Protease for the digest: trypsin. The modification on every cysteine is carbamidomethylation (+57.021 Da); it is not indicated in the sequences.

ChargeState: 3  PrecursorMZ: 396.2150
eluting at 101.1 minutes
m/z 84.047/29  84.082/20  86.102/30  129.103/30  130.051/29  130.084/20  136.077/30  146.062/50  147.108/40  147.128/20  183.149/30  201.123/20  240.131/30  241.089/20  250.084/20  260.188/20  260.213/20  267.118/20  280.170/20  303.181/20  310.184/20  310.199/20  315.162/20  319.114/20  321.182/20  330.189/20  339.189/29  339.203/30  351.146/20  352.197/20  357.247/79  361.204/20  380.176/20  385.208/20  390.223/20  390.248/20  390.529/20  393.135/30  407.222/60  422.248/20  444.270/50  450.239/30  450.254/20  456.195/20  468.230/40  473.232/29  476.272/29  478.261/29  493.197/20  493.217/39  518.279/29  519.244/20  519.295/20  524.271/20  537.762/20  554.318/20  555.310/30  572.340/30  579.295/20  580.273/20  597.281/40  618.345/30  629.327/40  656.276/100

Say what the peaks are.
- y1, 147.108
- y2, 260.188
- y3, 357.247
- y4, 444.270
- y5, 572.340
- y1-NH3, 130.084
- y5-H2O, 554.318
- y5-NH3, 555.310
- b2-H2O, 240.131
- b3-H2O, 339.203
- b4-H2O, 468.230
- b5-H2O, 597.281
- prec-H2O+++, 390.223
- prec-NH3+++, 390.529

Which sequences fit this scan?
EKVEEQSPLK
Estimated probability: 99%

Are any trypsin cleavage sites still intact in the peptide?
Uncut after K2; total 1.

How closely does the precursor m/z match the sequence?
Taking 396.2153 as the calculated m/z, the error equals -0.8 ppm.

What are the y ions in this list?
y1, y2, y3, y4 and y5.